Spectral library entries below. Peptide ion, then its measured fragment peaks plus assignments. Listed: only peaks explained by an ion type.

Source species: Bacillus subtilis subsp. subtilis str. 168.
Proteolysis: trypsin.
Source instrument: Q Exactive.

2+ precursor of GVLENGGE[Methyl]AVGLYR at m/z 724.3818
102.06 0.03 imm(E)
129.10 0.50 a2
136.08 0.10 imm(Y)
143.12 0.05 internal-AV-CO
157.10 0.40 b2
158.09 0.02 y1-NH3
171.11 0.04 internal-AV
172.07 0.05 internal-NG
175.12 0.23 y1
185.16 0.04 internal-VL-CO
213.16 0.03 internal-VL
215.14 0.27 internal-LE-CO
226.08 0.03 internal-EN-H2O
228.13 0.04 internal-AVG
229.09 0.03 internal-NGG
243.13 0.34 internal-LE
244.09 0.03 internal-EN
270.18 0.44 b3
321.16 0.04 y2-NH3
338.18 0.19 y2
357.18 0.05 internal-LEN
371.23 0.03 a4
399.23 0.03 b4
451.27 0.03 y3
496.24 0.04 b5-NH3
508.29 0.52 y4
553.26 0.04 b6-NH3
607.36 0.29 y5
610.28 0.03 b7-NH3
678.39 0.37 y6
821.45 0.16 y7
878.47 0.30 y8
935.49 0.70 y9
1032.51 0.10 y10-NH3
1049.54 1.00 y10
1160.57 0.08 y11-H2O
1161.55 0.16 y11-NH3
1178.58 0.54 y11
1274.64 0.02 y12-NH3
1291.66 0.15 y12
Assignment confidence: 0.90

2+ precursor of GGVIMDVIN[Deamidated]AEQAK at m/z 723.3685
129.10 0.13 y1-H2O
130.09 0.07 y1-NH3
147.11 0.09 y1
186.12 0.12 a3
214.12 1.00 b3
218.15 0.07 y2
299.21 0.20 a4
327.20 0.37 b4
329.18 0.12 y3-NH3
346.14 0.09 internal-MDV
346.21 0.12 y3
360.16 0.12 internal-IMD
458.25 0.20 b5
475.25 0.13 y4
546.29 0.39 y5
661.32 0.65 y6
774.40 0.47 y7
873.46 0.14 y8
988.49 0.38 y9
1119.53 0.39 y10
Assignment confidence: 0.99

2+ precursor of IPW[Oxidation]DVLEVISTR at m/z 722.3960
175.12 0.13 y1
183.11 0.04 internal-IS-H2O
183.15 0.31 a2
201.12 0.02 internal-IS
211.14 0.16 b2
243.14 0.02 internal-LE
272.14 0.34 internal-PW[Oxidation]-CO
276.17 0.04 y2
290.11 0.03 internal-W[Oxidation]D-CO
300.13 0.36 internal-PW[Oxidation]
318.11 0.16 internal-W[Oxidation]D
342.20 0.02 internal-VLE
346.17 0.03 y3-NH3
363.20 0.18 y3
395.21 0.04 b3-H2O
415.16 0.49 internal-PW[Oxidation]D
417.18 0.09 internal-W[Oxidation]DV
457.23 0.02 internal-DVLE
459.25 0.02 y4-NH3
476.28 0.17 y4
514.23 0.20 internal-PW[Oxidation]DV
528.24 0.08 b4
575.35 0.28 y5
599.31 0.09 a5
608.32 0.03 y10-H2O++
627.31 0.10 b5
656.84 0.02 y11-H2O++
686.38 0.03 y6-H2O
704.40 0.40 y6
756.36 0.02 internal-PW[Oxidation]DVLE
817.48 0.70 y7
916.55 0.41 y8
1031.57 1.00 y9
1215.64 0.09 y10-H2O
1233.64 0.59 y10
1330.70 0.47 y11
Assignment confidence: 0.90